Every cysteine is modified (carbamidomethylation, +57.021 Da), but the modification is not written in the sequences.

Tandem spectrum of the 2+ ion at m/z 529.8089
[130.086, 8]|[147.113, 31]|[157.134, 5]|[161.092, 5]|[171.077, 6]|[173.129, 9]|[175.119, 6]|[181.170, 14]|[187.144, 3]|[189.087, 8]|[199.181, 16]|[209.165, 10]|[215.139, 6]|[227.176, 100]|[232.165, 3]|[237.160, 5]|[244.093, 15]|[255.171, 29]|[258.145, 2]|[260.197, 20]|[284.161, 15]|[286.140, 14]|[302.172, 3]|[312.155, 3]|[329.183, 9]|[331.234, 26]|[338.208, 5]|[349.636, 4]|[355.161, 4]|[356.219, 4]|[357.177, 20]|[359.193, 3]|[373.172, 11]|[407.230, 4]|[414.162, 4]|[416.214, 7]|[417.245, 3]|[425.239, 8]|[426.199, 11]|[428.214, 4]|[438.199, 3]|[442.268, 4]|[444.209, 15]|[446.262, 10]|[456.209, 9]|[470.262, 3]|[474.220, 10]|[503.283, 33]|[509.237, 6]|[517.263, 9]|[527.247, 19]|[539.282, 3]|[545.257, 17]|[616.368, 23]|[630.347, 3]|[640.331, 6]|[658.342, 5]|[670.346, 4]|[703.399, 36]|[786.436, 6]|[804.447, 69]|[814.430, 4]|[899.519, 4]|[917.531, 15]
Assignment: [+42.0106]-VLTSLGDAIK
Probability: 99%
Modified residues: acetylation on the N-terminus
Chemical formula: C47H83N11O16
Calculated monoisotopic mass: 1057.6019 Da
Share of listed intensity explained: 70%
Backbone bonds with an ion: 9 of 9
Protein: Hemoglobin subunit gamma-2 (HBG2, P69892)
Measured neutral mass: 1057.603 Da
Labelled peaks:
| m/z | ion |
|---|---|
| 130.09 | y1-NH3 |
| 147.11 | y1 |
| 161.09 | int TS-CO |
| 171.08 | int TS-H2O |
| 187.14 | int LT-CO |
| 189.09 | int TS |
| 215.14 | int LT |
| 227.18 | a2 |
| 237.16 | b2-H2O |
| 244.09 | int GDA |
| 255.17 | b2 |
| 258.15 | int SLG |
| 260.20 | y2 |
| 284.16 | int LTS-H2O |
| 286.14 | int LGD |
| 302.17 | int LTS |
| 331.23 | y3 |
| 338.21 | b3-H2O |
| 356.22 | b3 |
| 357.18 | int LGDA |
| 359.19 | int TSLG |
| 373.17 | int SLGD |
| 425.24 | b4-H2O |
| 446.26 | y4 |
| 503.28 | y5 |
| 616.37 | y6 |
| 703.40 | y7 |
| 786.44 | y8-H2O |
| 804.45 | y8 |
| 899.52 | y9-H2O |
| 917.53 | y9 |

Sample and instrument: Organism of origin: Homo sapiens. The sample: clinical group: histologically normal; time: fetal; material: gut; extract: SDS-PAGE gel protein fractionation; method: gel fractionation, LTQ Orbitrap Velos; fraction: 24. Protease for the digest: trypsin. Fragmentation = HCD.